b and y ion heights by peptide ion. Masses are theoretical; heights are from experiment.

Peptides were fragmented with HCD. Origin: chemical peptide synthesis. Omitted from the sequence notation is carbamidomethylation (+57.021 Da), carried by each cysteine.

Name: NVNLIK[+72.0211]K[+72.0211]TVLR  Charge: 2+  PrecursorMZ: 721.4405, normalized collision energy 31
175.119 : 27 (y1)
214.119 : 70 (b2)
288.203 : 15 (y2)
328.162 : 60 (b3)
344.721 : 1 (y5 2+)
387.271 : 14 (y3)
441.246 : 31 (b4)
444.779 : 2 (y6 2+)
488.319 : 29 (y4)
501.321 : 13 (y7 2+)
554.330 : 3 (b5)
557.863 : 3 (y8 2+)
614.885 : 3 (y9 2+)
634.385 : 1 (b10 2+)
688.435 : 48 (y5)
754.446 : 2 (b6)
888.551 : 100 (y6)
954.562 : 1 (b7)
1001.635 : 77 (y7)
1055.609 : 1 (b8)
1114.719 : 30 (y8)
1228.762 : 61 (y9)

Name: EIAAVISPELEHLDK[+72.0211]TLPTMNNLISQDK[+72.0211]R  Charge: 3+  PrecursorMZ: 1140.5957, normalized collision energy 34
175.119 : 20 (y1)
243.134 : 31 (b2)
314.171 : 44 (b3)
375.235 : 65 (y2)
385.208 : 44 (b4)
466.264 : 15 (y7 2+)
484.277 : 31 (b5)
490.262 : 10 (y3)
597.361 : 8 (b6)
618.321 : 6 (y4)
705.353 : 54 (y5)
744.877 : 6 (y12 2+)
818.437 : 26 (y6)
931.521 : 10 (y7)
1045.564 : 12 (y8)
1134.586 : 10 (y18 2+)
1159.607 : 20 (y9)
1290.647 : 14 (y10)
1368.697 : 9 (y22 2+)
1391.695 : 9 (y11)
1412.213 : 5 (y23 2+)
1468.755 : 6 (y24 2+)
1488.748 : 100 (y12)
1517.785 : 9 (b14)
1518.290 : 5 (y25 2+)
1601.832 : 11 (y13)
1702.879 : 9 (y14)
1818.948 : 4 (b16)
1902.995 : 5 (y15)

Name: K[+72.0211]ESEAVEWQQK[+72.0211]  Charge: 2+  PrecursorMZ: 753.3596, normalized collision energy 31
219.134 : 7 (y1)
330.166 : 100 (b2)
347.193 : 3 (y2)
395.690 : 1 (y5 2+)
417.198 : 29 (b3)
475.251 : 2 (y3)
516.238 : 18 (b8 2+)
546.241 : 11 (b4)
580.267 : 3 (b9 2+)
617.278 : 14 (b5)
644.296 : 1 (b10 2+)
790.373 : 70 (y5)
845.389 : 8 (b7)
889.441 : 46 (y6)
960.479 : 42 (y7)
1031.468 : 1 (b8)
1089.521 : 27 (y8)
1159.527 : 9 (b9)
1176.553 : 93 (y9)
1287.585 : 10 (b10)
1305.596 : 18 (y10)

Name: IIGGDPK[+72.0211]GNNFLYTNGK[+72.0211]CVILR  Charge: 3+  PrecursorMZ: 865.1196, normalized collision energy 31
175.119 : 76 (y1)
227.175 : 100 (b2)
284.197 : 9 (b3)
288.203 : 69 (y2)
341.218 : 4 (b4)
401.287 : 54 (y3)
456.245 : 39 (b5)
459.265 : 5 (y7 2+)
462.743 : 2 (b9 2+)
500.355 : 21 (y4)
519.764 : 26 (b10 2+)
553.298 : 4 (b6)
566.811 : 1 (y9 2+)
593.299 : 40 (b11 2+)
753.414 : 29 (b7)
810.436 : 9 (b8)
838.918 : 2 (b15 2+)
867.428 : 2 (b16 2+)
917.524 : 50 (y7)
920.972 : 1 (y15 2+)
924.479 : 10 (b9)
1038.521 : 47 (b10)
1185.590 : 58 (b11)
1298.674 : 31 (b12)
1461.737 : 2 (b13)

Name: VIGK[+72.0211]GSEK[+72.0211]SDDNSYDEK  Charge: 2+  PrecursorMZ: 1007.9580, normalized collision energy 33
147.113 : 16 (y1)
213.160 : 57 (b2)
270.181 : 11 (b3)
276.155 : 36 (y2)
391.182 : 45 (y3)
470.297 : 16 (b4)
554.246 : 26 (y4)
641.278 : 32 (y5)
755.321 : 36 (y6)
870.348 : 28 (y7)
985.375 : 31 (y8)
1072.406 : 100 (y9)
1272.523 : 42 (y10)
1401.565 : 26 (y11)
1488.597 : 29 (y12)
1545.619 : 86 (y13)
1802.756 : 17 (y15)

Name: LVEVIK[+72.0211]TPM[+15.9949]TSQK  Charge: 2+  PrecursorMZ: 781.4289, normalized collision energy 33
147.113 : 8 (y1)
213.160 : 85 (b2)
275.171 : 3 (y2)
342.202 : 100 (b3)
362.203 : 6 (y3)
428.263 : 8 (b7 2+)
441.271 : 35 (b4)
463.251 : 15 (y4)
504.755 : 3 (y8 2+)
554.355 : 4 (b5)
561.297 : 3 (y9 2+)
610.286 : 5 (y5)
644.347 : 11 (b11 2+)
707.339 : 92 (y6)
754.471 : 2 (b6)
808.387 : 71 (y7)
1008.503 : 61 (y8)
1121.587 : 45 (y9)
1220.656 : 16 (y10)
1349.698 : 14 (y11)

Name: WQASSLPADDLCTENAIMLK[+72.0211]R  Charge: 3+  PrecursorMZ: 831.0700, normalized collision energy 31
175.119 : 100 (y1)
310.183 : 4 (y4 2+)
315.145 : 42 (b2)
375.235 : 27 (y2)
386.182 : 13 (b3)
459.265 : 2 (y7 2+)
488.319 : 25 (y3)
560.246 : 12 (b5)
619.360 : 43 (y4)
673.330 : 7 (b6)
732.444 : 22 (y5)
768.381 : 1 (y12 2+)
770.383 : 12 (b7)
803.481 : 12 (y6)
825.895 : 3 (y13 2+)
917.524 : 46 (y7)
956.447 : 12 (b9)
1046.566 : 10 (y8)
1071.474 : 3 (b10)
1089.032 : 4 (y19 2+)
1147.614 : 22 (y9)
1159.046 : 21 (b20 2+)
1307.645 : 1 (y10)
1344.589 : 1 (b12)